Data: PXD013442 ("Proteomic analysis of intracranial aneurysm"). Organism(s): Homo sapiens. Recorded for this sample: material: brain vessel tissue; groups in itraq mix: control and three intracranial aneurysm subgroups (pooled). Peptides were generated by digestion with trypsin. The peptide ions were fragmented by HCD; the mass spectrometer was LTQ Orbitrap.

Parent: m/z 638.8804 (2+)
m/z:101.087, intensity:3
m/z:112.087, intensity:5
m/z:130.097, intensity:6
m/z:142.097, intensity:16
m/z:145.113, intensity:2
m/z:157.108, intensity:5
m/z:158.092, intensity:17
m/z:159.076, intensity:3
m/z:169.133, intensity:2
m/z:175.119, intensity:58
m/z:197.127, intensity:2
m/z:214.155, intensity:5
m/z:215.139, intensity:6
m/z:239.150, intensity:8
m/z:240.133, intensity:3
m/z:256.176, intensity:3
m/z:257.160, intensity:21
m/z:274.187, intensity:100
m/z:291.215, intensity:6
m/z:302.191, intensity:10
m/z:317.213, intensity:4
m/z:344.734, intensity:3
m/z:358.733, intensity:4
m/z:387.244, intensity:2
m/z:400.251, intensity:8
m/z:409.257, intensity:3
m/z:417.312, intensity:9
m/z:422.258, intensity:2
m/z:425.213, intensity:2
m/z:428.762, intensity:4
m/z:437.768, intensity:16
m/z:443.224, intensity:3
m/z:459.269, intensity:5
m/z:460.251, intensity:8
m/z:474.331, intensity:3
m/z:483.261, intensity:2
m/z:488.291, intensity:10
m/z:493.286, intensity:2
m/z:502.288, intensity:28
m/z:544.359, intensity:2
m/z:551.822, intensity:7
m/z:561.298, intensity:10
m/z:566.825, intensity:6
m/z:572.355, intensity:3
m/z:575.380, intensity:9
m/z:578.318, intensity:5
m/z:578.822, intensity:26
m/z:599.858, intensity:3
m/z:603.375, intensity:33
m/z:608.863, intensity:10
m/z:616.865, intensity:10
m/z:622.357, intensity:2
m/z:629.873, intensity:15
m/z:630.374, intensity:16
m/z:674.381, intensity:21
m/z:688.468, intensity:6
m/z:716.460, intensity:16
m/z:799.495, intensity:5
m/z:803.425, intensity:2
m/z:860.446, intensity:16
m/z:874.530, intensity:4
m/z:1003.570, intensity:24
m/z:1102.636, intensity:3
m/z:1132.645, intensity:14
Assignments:
- 175.12: y1 +R
- 274.19: y2 +V
- 460.25: y4 +GE
- 561.30: y5 +T
- 674.38: y6 +I
- 803.43: y7 +E
- 860.45: y8 +G
- 417.31: b1 +[iTRAQ4plex]-K[iTRAQ4plex]
- 474.33: b2 +G
- 603.38: b3 +E
- 716.46: b4 +I
- 358.73: b4 2+
- 409.26: b5 2+ +T
- 874.53: b6 +G
- 437.77: b6 2+
- 1003.57: b7 +E
- 502.29: b7 2+
- 1102.64: b8 +V
- 551.82: b8 2+
- 157.11: y1-H2O
- 158.09: y1-NH3
- 256.18: y2-H2O
- 257.16: y2-NH3
- 443.22: y4-NH3
- 799.50: b5-H2O
- 400.25: b5-H2O 2+
- 428.76: b6-H2O 2+
- 493.29: b7-H2O 2+
- 575.38: a3
- 629.87: parent-H2O 2+
- 630.37: parent-NH3 2+
- 159.08: internal TG
- 197.13: internal IT-H2O
- 215.14: internal IT
- 112.09: R-NH3 immonium
Assignment: [iTRAQ4plex]-K[iTRAQ4plex]GEITGEVR (0.50) or [iTRAQ4plex]-K[iTRAQ4plex]GELTGEVR (0.50)
Measured neutral mass: 1275.746 Da